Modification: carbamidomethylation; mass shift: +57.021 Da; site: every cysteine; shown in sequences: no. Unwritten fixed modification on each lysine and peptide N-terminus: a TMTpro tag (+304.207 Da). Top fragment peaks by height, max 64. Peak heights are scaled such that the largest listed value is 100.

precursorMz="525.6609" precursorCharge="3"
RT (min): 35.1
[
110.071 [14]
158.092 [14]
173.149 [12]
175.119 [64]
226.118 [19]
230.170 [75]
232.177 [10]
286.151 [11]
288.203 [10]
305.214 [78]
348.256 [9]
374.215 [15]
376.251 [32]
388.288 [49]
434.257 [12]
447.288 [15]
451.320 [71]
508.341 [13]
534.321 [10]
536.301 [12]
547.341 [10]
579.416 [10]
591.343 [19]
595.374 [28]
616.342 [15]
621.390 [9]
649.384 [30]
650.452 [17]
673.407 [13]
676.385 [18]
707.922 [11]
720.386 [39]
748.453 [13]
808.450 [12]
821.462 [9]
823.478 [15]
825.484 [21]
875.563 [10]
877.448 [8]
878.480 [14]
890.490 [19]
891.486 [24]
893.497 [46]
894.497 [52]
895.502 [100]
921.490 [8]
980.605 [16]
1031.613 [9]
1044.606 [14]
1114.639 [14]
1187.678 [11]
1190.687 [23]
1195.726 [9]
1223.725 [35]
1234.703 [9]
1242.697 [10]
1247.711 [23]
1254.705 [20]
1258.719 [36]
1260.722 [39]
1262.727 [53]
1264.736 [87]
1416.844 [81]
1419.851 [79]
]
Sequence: AGKDSGK
Assignment confidence: probable, 90%
Molecular formula: C50[13C]21H122N12[15N]6O20
Cleavages seen: 4 of 6
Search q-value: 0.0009
Measured neutral mass: 1573.961 Da
Marked peaks: 305.214 intact tag, 348.256 a1, 376.251 b1, 451.320 y1, 508.341 y2, 534.321 b5 2+, 595.374 y3, 980.605 b4

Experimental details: The sample derives from Mus musculus. Conditions of this sample: material: chondrocytes; extract: total protein (unenriched); fraction: 12. Proteins were cut into peptides with trypsin. The instrument used was Orbitrap Fusion Lumos.